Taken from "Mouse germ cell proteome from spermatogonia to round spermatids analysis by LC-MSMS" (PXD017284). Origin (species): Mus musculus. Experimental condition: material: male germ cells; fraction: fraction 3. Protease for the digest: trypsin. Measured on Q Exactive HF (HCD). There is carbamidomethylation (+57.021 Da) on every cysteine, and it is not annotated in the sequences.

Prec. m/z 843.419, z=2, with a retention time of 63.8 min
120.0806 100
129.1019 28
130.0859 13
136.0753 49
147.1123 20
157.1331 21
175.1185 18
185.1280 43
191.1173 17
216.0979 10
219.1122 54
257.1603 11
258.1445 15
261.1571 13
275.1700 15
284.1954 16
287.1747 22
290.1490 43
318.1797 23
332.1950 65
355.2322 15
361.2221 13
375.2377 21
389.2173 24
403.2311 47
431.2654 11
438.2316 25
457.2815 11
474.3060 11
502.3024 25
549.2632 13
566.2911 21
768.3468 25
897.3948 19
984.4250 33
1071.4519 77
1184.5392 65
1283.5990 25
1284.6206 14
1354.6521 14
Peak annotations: 147.1123 [y1 +K], 275.1700 [y2 +Q], 438.2316 [y3 +Y], 566.2911 [y4 +Q], 768.3468 [y6 +SD], 897.3948 [y7 +E], 984.4250 [y8 +S], 1071.4519 [y9 +S], 1184.5392 [y10 +L], 1283.5990 [y11 +V], 1354.6521 [y12 +A], 185.1280 [b2 +LA], 332.1950 [b3 +F], 403.2311 [b4 +A], 502.3024 [b5 +V], 129.1019 [y1-18], 130.0859 [y1-17], 257.1603 [y2-18], 258.1445 [y2-17], 549.2632 [y4-17], 157.1331 [a2], 375.2377 [a4], 474.3060 [a5], 191.1173 [int. AF-28], 219.1122 [int. AF], 284.1954 [int. AVL], 290.1490 [int. AFA], 318.1797 [int. FAV], 389.2173 [int. AFAV], 431.2654 [int. FAVL], 120.0806 [imm F], 136.0753 [imm Y]
Putative peptide: LAFAVLSSESDQYQK (confidence 0.99)
Modifications: none
Calculated monoisotopic mass: 1684.8308 Da
Cleavages seen: 12 of 14
Organism: Mus musculus
Precursor neutral mass: 1684.823 Da
Order not fixed by the main ion series: L1-A2, S10-D11